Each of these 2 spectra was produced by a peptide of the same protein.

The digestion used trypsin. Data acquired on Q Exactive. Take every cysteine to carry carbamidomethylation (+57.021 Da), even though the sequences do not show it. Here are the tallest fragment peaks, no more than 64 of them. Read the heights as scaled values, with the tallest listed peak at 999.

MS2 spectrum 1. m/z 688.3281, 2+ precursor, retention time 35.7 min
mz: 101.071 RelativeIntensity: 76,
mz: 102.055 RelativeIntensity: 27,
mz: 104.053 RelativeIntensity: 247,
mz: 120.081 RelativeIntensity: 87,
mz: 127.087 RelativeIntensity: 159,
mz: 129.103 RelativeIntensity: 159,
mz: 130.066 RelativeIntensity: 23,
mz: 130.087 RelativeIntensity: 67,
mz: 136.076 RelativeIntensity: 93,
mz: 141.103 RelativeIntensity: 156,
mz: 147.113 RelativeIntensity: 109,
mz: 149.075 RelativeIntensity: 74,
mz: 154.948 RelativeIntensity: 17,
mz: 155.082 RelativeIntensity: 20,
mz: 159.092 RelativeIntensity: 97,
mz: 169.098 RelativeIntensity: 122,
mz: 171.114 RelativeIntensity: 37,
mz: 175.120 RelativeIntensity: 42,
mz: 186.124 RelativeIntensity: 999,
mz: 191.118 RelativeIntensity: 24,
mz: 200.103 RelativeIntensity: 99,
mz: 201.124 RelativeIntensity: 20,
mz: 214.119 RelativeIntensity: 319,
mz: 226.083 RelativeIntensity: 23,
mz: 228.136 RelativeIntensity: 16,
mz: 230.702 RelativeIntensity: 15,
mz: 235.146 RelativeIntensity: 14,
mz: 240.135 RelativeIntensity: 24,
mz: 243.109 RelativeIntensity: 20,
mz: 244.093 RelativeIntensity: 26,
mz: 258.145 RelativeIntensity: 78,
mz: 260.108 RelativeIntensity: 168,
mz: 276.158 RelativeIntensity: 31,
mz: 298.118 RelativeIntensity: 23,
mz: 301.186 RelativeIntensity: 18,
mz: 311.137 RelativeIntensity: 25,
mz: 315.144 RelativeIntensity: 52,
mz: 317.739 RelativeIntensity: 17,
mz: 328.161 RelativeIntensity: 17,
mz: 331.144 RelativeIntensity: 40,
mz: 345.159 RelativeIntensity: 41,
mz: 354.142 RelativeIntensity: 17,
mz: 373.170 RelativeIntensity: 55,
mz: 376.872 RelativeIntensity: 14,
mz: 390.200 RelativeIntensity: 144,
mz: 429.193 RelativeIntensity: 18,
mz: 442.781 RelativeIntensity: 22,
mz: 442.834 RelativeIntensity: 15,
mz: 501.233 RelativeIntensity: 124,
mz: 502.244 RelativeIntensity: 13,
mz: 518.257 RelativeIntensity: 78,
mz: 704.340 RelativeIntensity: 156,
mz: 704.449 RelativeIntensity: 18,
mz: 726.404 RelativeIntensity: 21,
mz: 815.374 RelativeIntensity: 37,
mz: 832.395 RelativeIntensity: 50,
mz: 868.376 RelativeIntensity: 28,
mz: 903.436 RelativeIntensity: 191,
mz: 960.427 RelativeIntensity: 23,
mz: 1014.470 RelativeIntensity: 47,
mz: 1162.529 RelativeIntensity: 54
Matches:
1. NVMQAQWQNEK (confident)
Identified fragments:
186.12  a2+
214.12  b2+
104.05  imm. M
903.44  y7+
260.11  int(MQ)
129.10  y1-H2O+
704.34  y5+
390.20  y3+
501.23  y4-NH3+
147.11  y1+
200.10  int(QA)
159.09  imm. W
258.15  y2-H2O+
518.26  y4+
101.07  imm. Q
130.09  y1-NH3+
373.17  y3-NH3+
1162.53  y9+
315.14  int(QW)
832.40  y6+
1014.47  y8-NH3+
345.16  b3+
331.14  int(MQA)
815.37  y6-NH3+
276.16  y2+
102.06  imm. E
244.09  int(NE)
226.08  int(NE-H2O)
243.11  int(QN)
429.19  int(WQN)
328.16  int(QAQ)

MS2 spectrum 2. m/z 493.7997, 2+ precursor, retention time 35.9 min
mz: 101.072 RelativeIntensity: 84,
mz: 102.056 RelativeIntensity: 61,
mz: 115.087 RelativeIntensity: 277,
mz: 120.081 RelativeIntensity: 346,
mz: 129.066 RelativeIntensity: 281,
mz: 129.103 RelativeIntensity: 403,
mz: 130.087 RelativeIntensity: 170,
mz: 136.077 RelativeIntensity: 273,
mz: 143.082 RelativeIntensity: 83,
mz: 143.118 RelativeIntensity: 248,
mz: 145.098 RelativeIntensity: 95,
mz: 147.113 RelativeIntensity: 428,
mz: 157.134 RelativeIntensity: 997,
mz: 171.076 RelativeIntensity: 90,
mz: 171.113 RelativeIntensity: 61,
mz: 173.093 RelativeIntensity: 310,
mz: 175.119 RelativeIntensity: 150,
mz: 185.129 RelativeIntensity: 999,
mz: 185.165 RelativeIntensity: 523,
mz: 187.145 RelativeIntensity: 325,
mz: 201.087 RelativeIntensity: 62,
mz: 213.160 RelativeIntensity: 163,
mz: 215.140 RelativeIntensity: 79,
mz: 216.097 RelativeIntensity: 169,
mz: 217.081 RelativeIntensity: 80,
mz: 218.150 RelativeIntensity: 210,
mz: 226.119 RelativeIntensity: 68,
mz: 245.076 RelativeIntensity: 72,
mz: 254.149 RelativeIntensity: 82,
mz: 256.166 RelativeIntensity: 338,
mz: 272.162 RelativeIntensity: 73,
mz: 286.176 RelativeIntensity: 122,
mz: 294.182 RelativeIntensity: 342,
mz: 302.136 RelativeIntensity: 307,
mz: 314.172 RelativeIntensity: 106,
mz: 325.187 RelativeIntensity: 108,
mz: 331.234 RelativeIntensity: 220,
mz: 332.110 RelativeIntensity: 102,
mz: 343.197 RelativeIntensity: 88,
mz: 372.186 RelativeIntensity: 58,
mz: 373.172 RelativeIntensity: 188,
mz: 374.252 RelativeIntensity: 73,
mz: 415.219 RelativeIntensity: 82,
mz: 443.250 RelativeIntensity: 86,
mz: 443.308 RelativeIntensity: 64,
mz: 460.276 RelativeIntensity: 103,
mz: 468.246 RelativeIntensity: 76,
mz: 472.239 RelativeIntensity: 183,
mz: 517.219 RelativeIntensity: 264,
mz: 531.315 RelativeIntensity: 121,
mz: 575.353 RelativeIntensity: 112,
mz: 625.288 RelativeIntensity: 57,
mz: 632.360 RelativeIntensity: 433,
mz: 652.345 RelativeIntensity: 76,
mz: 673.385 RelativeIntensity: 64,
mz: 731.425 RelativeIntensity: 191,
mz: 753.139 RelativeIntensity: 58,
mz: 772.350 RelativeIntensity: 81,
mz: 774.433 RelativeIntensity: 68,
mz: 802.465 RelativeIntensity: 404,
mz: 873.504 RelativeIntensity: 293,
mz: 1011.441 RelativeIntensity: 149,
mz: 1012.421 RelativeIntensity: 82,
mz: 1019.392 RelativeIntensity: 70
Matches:
1. IAAVTAELAK (confident)
Identified fragments:
185.13  b2+
157.13  a2+
632.36  y6+
147.11  y1+
802.47  y8+
129.10  y1-H2O+
256.17  b3+
173.09  int(TA)
302.14  int(TAE)
873.50  y9+
115.09  int(AA-CO)
143.12  int(AV-CO)
331.23  y3+
218.15  y2+
731.43  y7+
130.09  y1-NH3+
531.32  y5+
314.17  int(AEL)
460.28  y4+
145.10  int(TA-CO)
343.20  int(AAVT)
443.25  y4-NH3+
143.08  int(AA)
415.22  int(TAEL)
254.15  int(AVT-H2O)
272.16  int(AVT)
201.09  int(AE)
171.11  int(AV)
102.06  imm. E

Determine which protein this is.
Chaperone protein ClpB (clpB, A0AA87TF51, Treponema medium).

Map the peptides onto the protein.
NVMQAQWQNEK (456-466), IAAVTAELAK (513-522).

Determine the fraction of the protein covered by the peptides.
The peptides cover 21 of the 858 residues, i.e. 2%.